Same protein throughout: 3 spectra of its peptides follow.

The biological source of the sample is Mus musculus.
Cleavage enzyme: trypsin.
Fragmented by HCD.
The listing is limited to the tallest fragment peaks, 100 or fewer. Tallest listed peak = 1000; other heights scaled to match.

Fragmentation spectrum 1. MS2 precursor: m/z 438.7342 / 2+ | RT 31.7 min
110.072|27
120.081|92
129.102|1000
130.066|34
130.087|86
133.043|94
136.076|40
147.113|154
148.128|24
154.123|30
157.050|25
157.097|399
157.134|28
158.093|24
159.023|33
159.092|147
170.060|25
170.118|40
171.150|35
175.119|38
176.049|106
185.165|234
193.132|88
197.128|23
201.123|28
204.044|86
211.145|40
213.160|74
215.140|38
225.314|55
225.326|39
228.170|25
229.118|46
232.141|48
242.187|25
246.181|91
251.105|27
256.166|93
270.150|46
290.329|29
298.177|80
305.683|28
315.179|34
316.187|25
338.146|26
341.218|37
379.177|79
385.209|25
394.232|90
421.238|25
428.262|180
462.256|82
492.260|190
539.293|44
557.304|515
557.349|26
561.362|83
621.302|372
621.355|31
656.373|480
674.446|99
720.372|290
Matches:
- [Carbamyl]-IVELM[Oxidation]GR - very likely, 90%
Peak assignments: 129.102 = a1; 157.097 = b1; 158.093 = y1-NH3; 175.119 = y1; 228.170 = a2; 232.141 = y2; 256.166 = b2; 315.179 = y3-CH4SO; 379.177 = y3; 385.209 = b3; 428.262 = y4-CH4SO; 492.260 = y4; 557.304 = y5-CH4SO; 621.302 = y5; 656.373 = y6-CH4SO; 720.372 = y6

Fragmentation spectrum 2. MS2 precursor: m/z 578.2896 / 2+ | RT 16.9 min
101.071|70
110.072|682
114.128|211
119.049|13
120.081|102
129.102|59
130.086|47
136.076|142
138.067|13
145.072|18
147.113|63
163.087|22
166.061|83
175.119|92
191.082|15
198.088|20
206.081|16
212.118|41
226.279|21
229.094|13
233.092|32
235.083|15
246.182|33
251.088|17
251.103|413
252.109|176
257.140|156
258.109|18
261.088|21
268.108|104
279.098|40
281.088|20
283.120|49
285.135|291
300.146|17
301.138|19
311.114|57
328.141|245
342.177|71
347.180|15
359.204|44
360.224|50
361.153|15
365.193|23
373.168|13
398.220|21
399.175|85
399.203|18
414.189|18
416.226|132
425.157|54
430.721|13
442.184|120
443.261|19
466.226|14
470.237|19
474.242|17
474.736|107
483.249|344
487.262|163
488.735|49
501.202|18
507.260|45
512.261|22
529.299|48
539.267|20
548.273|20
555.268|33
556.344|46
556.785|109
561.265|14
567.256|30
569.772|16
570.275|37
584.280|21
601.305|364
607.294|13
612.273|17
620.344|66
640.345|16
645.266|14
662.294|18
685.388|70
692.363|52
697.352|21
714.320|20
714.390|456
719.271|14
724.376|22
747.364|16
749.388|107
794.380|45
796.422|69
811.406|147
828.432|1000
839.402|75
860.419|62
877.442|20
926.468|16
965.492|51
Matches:
- [Carbamyl]-FHNLNAGPSR - very likely, 90%
Peak assignments: 110.072 = immonium H; 120.081 = immonium F; 163.087 = a1; 175.119 = y1; 191.082 = b1; 252.109 = internal-HN; 300.146 = a2; 328.141 = b2; 342.177 = y3-NH3; 359.204 = y3; 365.193 = internal-HNL; 399.203 = y4-NH3; 414.189 = a3; 416.226 = y4; 425.157 = b3-NH3; 442.184 = b3; 470.237 = y5-NH3; 474.242 = y9-H2O^2; 474.736 = y9-NH3^2; 483.249 = y9^2; 487.262 = y5; 555.268 = b4; 569.772 = precursor-NH3^2; 584.280 = y6-NH3; 601.305 = y6; 714.390 = y7; 811.406 = y8-NH3; 828.432 = y8; 965.492 = y9

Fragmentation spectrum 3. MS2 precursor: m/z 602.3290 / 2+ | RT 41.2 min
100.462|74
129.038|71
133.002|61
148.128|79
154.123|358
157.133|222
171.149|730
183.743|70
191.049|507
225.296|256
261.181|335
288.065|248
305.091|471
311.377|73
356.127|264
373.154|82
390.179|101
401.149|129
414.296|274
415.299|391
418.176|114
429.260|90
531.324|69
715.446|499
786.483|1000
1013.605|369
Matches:
- [Carbamyl]-M[Oxidation]NLAIALTAAR - very likely, 90%
Peak assignments: 191.049 = b1; 288.065 = b2-NH3; 305.091 = b2; 390.179 = a3; 401.149 = b3-NH3; 418.176 = b3; 531.324 = y5; 715.446 = y7; 786.483 = y8; 1013.605 = y10

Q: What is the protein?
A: Glycerol-3-phosphate dehydrogenase, mitochondrial (Gpd2, Q64521).

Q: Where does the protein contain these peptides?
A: MNLAIALTAAR (228-238), FHNLNAGPSR (454-463), IVELMGR (573-579).

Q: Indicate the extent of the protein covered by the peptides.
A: 28 out of 727 residues (4%).